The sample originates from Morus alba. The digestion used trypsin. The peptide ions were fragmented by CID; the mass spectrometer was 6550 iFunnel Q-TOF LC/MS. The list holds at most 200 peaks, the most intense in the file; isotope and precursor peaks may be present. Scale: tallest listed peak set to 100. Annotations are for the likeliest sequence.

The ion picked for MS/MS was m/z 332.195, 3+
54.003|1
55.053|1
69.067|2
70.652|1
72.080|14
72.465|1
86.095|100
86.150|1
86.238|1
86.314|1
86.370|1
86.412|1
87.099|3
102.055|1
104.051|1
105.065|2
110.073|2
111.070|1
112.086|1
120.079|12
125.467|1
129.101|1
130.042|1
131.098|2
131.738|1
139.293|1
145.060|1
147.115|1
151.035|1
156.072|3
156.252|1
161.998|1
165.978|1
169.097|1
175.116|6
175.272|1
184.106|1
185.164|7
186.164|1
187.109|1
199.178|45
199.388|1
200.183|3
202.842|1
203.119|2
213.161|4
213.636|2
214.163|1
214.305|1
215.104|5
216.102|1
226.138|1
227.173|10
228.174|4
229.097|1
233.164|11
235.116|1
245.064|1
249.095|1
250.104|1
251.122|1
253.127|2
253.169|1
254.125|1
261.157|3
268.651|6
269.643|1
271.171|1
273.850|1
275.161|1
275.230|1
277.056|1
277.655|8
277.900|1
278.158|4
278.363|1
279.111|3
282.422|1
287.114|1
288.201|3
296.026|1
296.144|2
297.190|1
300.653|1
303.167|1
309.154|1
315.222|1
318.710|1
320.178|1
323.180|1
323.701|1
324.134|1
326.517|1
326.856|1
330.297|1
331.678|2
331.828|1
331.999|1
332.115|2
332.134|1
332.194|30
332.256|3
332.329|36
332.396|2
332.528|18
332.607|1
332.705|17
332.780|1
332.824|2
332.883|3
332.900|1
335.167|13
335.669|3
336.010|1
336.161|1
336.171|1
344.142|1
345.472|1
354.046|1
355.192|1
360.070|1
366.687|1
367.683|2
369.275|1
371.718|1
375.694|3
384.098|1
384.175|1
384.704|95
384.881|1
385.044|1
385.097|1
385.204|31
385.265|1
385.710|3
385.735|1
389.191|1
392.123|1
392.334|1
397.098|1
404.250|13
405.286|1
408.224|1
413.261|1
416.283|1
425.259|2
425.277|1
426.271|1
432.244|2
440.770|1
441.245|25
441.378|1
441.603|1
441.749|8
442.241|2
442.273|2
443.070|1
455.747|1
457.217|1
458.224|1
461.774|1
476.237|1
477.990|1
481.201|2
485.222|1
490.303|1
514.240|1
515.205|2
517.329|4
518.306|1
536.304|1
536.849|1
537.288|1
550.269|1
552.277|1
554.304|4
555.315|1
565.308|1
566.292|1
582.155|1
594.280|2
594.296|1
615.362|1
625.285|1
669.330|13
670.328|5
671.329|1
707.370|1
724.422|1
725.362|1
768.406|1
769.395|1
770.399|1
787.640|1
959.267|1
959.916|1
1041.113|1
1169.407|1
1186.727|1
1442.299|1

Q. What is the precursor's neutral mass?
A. A neutral mass of 993.563 Da follows from (m/z − 1.00728) × 3.

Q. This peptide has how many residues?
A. Residues: 8.

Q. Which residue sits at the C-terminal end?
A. That is arginine (R).

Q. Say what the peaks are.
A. 86.10 immonium L/I, 384.70 y6++, 199.18 a2, 332.19 precursor+++, 441.25 y7++, 72.08 immonium V, 669.33 y5, 335.17 y5++, 227.17 b2, 441.75 y7++ isotope, 277.66 y4++, 268.65 y4-H2O++, 175.12 y1, 215.10 VD internal, 670.33 y5 isotope, 228.17 b2 isotope, 554.30 y4, 278.16 y4++ isotope, 200.18 a2 isotope, 288.20 y2, 335.67 y5++ isotope, 375.69 y6-H2O++, 425.26 y3, 481.20 VDEH internal, 432.24 y7-H2O++, 110.07 immonium H, 271.17 y2-NH3, 336.17 y5++ 2nd isotope, 102.06 immonium E, 344.14 VDE internal, 112.09 immonium R-NH3, 768.41 y6, 671.33 y5 2nd isotope, 326.52 precursor-NH3+++, 707.37 b6

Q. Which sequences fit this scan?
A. LIVDEHLR
Assignment confidence: 99%